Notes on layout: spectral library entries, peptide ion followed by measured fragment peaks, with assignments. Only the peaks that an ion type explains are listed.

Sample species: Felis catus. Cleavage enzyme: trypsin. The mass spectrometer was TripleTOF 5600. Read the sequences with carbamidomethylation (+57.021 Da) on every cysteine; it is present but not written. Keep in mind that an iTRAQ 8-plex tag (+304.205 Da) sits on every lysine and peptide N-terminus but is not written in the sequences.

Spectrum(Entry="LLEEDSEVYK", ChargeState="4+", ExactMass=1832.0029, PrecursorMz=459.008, data={
    102.055: (7, "immonium E"),
    136.075: (67, "immonium Y"),
    305.210: (25, "whole tag"),
    390.302: (12, "a1"),
    418.296: (100, "b1"),
    451.312: (32, "y1"),
    531.378: (16, "b2"),
    614.391: (26, "y2"),
    660.412: (17, "b3"),
    904.502: (9, "b5")
})
Confidence: very strong

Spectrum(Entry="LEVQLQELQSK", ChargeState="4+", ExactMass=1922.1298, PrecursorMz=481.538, data={
    101.070: (12, "immonium Q"),
    102.056: (13, "immonium E"),
    305.214: (36, "whole tag"),
    418.301: (91, "b1"),
    451.310: (100, "y1"),
    519.351: (9, "a2"),
    538.347: (63, "y2"),
    646.409: (43, "b3"),
    649.389: (23, "y3-17"),
    666.416: (12, "y3"),
    774.472: (37, "b4"),
    779.483: (11, "y4")
})
Confidence: very strong